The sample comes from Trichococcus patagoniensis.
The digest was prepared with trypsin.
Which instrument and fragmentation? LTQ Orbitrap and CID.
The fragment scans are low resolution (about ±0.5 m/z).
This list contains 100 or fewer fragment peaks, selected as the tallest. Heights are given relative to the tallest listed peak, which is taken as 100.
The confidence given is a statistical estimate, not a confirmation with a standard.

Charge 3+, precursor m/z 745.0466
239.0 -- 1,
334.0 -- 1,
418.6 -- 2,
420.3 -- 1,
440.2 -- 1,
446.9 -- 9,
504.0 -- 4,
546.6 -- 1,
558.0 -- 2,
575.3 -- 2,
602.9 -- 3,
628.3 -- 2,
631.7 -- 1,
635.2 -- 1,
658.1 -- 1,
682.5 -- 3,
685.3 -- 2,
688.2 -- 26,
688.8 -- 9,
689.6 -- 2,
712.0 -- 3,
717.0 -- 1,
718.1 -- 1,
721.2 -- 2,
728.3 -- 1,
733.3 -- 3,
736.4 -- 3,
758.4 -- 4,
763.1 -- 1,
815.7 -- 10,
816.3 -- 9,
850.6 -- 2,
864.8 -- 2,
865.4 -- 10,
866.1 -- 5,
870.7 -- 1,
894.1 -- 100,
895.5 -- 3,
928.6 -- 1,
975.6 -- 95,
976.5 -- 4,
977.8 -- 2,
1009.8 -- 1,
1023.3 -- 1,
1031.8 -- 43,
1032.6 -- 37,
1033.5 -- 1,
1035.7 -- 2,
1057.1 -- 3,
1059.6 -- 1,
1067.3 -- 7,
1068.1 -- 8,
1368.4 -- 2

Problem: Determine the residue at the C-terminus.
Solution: Lysine [K].

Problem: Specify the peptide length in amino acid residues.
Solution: Its length is 19 residues.

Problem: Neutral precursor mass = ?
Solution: Neutral mass: 2232.118 Da; formula: (m/z − 1.00728) × 3.

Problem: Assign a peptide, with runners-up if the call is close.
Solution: VALYGVDFLM[+31.9898]QDKLNEFAK
Confidence in the match: high

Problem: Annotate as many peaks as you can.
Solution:
446.9  b4
504.0  b5
628.3  y10^2+
685.3  y11^2+
688.2  y17^3+
712.0  y18^3+
721.2  y6
758.4  y12^2+
815.7  y13^2+
865.4  y14^2+ or b8
894.1  y15^2+
975.6  y16^2+
1031.8  y17^2+
1067.3  y18^2+
1368.4  y11

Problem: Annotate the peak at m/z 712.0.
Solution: m/z 712.0 corresponds to y18^3+, i.e. the last 18 residues (ALYGVDFLMQDKLNEFAK), charge 3+.

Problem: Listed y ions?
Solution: y6, y10, y11, y12, y13, y15, y16, y17 and y18.